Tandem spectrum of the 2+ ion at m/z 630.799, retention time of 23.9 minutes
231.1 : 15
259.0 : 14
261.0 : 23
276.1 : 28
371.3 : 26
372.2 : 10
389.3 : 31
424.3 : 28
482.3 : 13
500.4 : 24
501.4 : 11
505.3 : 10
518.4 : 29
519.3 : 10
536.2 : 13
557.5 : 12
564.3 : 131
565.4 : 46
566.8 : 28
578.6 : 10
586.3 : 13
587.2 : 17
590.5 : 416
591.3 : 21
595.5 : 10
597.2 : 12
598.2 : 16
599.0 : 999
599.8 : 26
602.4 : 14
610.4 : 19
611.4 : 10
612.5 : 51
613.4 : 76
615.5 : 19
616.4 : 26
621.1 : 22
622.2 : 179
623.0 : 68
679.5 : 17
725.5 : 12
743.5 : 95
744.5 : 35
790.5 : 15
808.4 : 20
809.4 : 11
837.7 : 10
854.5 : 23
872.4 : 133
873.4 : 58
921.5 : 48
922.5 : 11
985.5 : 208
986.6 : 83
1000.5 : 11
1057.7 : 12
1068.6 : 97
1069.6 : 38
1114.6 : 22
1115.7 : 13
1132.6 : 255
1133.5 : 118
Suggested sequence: KFIEDGM[+15.9949]YGGK (99%)
Modifications: oxidation on M7 | Observed mass: 1259.583 Da | Residues whose order the peaks leave open: D5-M7, G9-K11
Peak annotations:
b2	276.1
b3-H2O	371.3
b3	389.3
y4	424.3
b4-H2O	500.4
b4	518.4
b4 iso1	519.3
y10 2+	566.8
b5-NH3	616.4
y7	743.5
y7 iso1	744.5
y8-H2O	854.5
y8	872.4
y8 iso1	873.4
y9	985.5
y9 iso1	986.6
b8	1000.5
y10	1132.6
y10 iso1	1133.5

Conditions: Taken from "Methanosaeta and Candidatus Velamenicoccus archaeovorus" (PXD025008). Sample details: run type: fraction series; organism: Methanosaeta and Candidatus Velamenicoccus archaeovorus (enrichment culture); material: cells; medium: methanogenic medium with limonene as carbon source; fraction: gel slice 01. Cleaved with trypsin. Precursors were fragmented using CID; instrument: LTQ Orbitrap Velos. MS2 resolution: low (0.5 m/z tolerance).